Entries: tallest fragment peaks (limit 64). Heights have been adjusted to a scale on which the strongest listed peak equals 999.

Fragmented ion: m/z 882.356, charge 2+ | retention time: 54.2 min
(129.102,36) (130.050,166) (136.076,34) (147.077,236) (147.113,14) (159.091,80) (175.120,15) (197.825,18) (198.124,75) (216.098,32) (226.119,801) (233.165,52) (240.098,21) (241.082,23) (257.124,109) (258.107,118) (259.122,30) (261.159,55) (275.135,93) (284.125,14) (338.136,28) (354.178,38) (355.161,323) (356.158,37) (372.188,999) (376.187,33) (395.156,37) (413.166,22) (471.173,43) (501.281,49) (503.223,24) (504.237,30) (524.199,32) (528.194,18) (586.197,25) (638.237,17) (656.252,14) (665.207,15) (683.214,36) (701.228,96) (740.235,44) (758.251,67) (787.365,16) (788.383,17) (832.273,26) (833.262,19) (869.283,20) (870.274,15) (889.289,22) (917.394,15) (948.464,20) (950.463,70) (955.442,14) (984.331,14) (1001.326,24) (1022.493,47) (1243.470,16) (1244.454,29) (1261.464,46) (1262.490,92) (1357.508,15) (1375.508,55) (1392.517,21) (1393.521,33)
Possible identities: {"LFDQGPEEDDDMPQQ": "99%"}
Mods: none; Cleavages seen: 8 of 14; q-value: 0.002; From protein: UV excision repair protein RAD23 (SMACR_02013, A0A8S8ZUM0); Position in protein: 381-395; Measured neutral mass: 1762.697 Da; Cleavage: one end was not made by the enzyme; Residues whose order the peaks leave open: L1-F2, G5-E7, E8-D11
Fragment ions: 372.188: y3, 226.119: int(PQ), 355.161: y3-NH3, 147.077: y1, 130.050: y1-NH3, 258.107: y2-NH3, 257.124: y2-H2O, 701.228: int(PEEDDD), 275.135: y2, 198.124: int(PQ-CO), 261.159: b2, 1375.508: b12-NH3, 233.165: a2, 1261.464: b11, 471.173: int(PEED), 354.178: y3-H2O, 376.187: b3, 1393.521: b12 isotope, 504.237: b4, 1244.454: b11-NH3, 586.197: int(PEEDD), 503.223: y4, 413.166: int(GPEE), 1392.517: b12, 1243.470: b11-H2O, 787.365: b7, 284.125: int(GPE)

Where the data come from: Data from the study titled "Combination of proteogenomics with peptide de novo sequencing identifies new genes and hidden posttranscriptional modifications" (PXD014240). The sample analysed here came from Sordaria macrospora. The peptides come from proteins digested with trypsin.